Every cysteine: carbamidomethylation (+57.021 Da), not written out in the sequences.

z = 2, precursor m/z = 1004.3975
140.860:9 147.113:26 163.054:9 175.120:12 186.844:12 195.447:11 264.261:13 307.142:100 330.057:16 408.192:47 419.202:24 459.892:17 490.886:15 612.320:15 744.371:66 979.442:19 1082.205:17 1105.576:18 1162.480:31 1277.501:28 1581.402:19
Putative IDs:
1. DFRPIDEECDCYTCK (0.99)
PTMs: only the fixed ones; Elemental formula: C82H122N22O31S3; Calculated monoisotopic mass: 2006.7808 Da; Precursor error: -0.2 ppm; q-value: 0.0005
Explained peaks:
mz,ion
147.11,y1
307.14,y2
408.19,y3
419.20,b3
612.32,b5-NH3
744.37,b6
1162.48,b9
1277.50,b10

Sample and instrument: The digestion used trypsin.